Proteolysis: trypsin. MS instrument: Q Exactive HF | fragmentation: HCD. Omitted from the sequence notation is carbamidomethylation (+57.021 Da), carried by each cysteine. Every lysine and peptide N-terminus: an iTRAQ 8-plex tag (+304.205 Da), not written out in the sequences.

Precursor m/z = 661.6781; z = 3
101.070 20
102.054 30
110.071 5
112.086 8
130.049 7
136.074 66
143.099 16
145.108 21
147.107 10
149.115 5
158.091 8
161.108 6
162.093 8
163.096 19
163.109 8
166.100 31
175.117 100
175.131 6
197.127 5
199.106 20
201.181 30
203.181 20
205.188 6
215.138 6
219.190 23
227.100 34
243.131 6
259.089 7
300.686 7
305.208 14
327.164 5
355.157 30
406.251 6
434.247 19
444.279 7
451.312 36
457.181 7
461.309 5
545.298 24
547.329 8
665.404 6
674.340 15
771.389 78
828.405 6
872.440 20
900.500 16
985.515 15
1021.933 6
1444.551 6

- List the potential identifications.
  RQS[+79.9663]LELTPEQLER, probability 0.99

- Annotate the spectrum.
  imm. Q (101.070), imm. E (102.054), imm. R-NH3 (112.086), y1-NH3 (158.091), y1 (175.117), tag ion (305.208), PEQ internal (355.157), b1 (461.309), y4 (545.298), y5 (674.340), y6 (771.389), y7 (872.440), y8 (985.515)

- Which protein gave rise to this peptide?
  AP-3 complex subunit delta (g, P54362), residues 681 to 693 (not unique: other genes encoding it, 1).

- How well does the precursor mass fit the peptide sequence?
  Taking 661.6786 as the calculated m/z, the error equals -0.8 ppm.

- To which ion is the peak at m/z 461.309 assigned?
  The peak at m/z 461.309 is the ion b1, which here means the first residue (R), charge 1+.